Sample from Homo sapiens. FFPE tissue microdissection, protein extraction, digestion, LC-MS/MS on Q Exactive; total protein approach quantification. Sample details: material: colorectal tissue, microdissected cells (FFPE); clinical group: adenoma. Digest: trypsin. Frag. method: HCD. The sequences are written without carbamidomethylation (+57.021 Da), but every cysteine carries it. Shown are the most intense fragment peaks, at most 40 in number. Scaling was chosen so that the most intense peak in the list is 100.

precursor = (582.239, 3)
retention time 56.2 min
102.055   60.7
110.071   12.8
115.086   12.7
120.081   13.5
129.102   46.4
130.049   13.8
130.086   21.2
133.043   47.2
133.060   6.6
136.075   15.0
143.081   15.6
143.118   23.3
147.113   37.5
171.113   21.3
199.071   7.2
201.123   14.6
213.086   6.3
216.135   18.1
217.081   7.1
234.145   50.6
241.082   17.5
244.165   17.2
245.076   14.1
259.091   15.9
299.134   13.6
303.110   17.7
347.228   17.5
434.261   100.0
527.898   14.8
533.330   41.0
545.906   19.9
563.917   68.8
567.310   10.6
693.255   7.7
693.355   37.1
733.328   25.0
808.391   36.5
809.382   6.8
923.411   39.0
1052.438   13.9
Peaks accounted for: y_1 +K = 147.113 | y_2 +S = 234.145 | y_3 +L = 347.228 | y_4 +S = 434.261 | y_5 +V = 533.330 | y_6 +C = 693.355 | y_7 +D = 808.391 | y_8 +D = 923.411 | y_9 +E = 1052.438 | b_2 +AA = 143.081 | b_3 +C = 303.110 | b_7 = 693.255 | y_1-H2O = 129.102 | y_1-NH3 = 130.086 | y_2-H2O = 216.135 | a_2 = 115.086 | internal SE-H2O = 199.071 | internal SL = 201.123 | internal SE = 217.081 | internal EE-H2O = 241.082 | internal ED = 245.076 | internal EE = 259.091 | E immonium = 102.055 | C(cam) immonium = 133.043
Leading candidate: AACSSSEEDDCVSLSK
Match probability: 99%
Lower-ranked matches: none close
Modified residues: only the fixed ones
Formula: C66H109N19O32S2
Share of listed intensity explained: 71%
Source protein: Mitochondrial fission regulator 1-like (MTFR1L, Q9H019)
Position in protein: 220-235
Organism: Homo sapiens
Precursor neutral mass: 1743.695 Da